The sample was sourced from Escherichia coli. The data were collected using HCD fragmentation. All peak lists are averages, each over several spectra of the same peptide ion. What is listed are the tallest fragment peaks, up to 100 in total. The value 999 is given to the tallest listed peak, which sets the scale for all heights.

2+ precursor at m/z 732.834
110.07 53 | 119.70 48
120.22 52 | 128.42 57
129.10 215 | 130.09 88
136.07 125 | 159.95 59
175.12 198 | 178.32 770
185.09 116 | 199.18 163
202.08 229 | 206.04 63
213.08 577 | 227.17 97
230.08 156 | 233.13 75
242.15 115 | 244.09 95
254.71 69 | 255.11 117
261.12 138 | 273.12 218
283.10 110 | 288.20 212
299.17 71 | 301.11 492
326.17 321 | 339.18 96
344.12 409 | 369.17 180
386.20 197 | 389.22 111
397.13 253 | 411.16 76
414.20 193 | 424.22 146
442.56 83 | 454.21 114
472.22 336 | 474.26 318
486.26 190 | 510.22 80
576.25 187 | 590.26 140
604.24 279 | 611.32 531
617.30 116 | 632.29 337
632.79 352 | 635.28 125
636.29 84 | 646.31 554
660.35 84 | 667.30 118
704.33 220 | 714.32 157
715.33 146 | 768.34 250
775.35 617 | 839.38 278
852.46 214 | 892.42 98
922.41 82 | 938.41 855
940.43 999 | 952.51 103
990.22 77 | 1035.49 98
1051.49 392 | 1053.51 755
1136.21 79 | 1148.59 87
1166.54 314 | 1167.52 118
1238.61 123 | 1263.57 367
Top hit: SNPDLYEGDGELR
Probability correct: 0.99
Modified residues: none; Backbone bonds with an ion: 8 of 12; Organism: Escherichia coli
Annotation: 175.12 [y1], 288.20 [y2], 474.26 [y4], 646.31 [y6], 775.35 [y7], 938.41 [y8], 1051.49 [y9], 1263.57 [y11], 632.29 [y11 2+], 202.08 [b2], 397.13 [b4-NH3], 510.22 [b5-NH3], 230.08 [internal-GDG], 326.17 [internal-PDL], 136.07 [imm. Y], 632.79 [y11 2+ isotope]